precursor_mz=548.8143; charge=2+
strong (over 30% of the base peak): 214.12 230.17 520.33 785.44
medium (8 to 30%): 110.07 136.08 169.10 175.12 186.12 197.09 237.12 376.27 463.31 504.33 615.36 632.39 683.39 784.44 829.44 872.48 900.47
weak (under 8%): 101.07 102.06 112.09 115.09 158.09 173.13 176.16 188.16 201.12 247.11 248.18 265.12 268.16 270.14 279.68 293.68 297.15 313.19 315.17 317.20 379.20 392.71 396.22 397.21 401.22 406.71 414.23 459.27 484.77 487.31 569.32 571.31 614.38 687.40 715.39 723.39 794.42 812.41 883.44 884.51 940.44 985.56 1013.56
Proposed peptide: VNVTYGSK(tmt) (confidence 0.99)
Mods: a TMT 6/10/11-plex tag on K8
Molecular formula: C46[13C]4H82N11[15N]O15
Error: +1.2 ppm
Intensity explained: 57%
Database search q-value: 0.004
Protein match: Calponin-homology (CH) domain-containing protein (NEMVEDRAFT_v1g239614, A7RNL3)
Residues: 1359-1366
Order not fixed by the main ion series: V1-N2
Fragment ions:
ion	m/z
imm. Y	136.08
int(VT-CO)	173.13
a2	186.12
b2-NH3	197.09
int(VT)	201.12
b2	214.12
intact tag	230.17
int(TY-CO)	237.12
int(TY-H2O)	247.11
int(TY)	265.12
int(NVT-H2O)	297.15
b3	313.19
int(NVT)	315.17
y1	376.27
b4-H2O	396.22
b4-NH3	397.21
b4	414.23
y2	463.31
y3	520.33
y4	683.39
y5	784.44

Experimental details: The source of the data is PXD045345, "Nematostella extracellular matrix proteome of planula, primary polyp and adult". The sample originates from Nematostella vectensis. Sample conditions: material: decellularized mesoglea (extracellular matrix). The digest was prepared with trypsin. Tandem mass spectra were obtained on Q Exactive.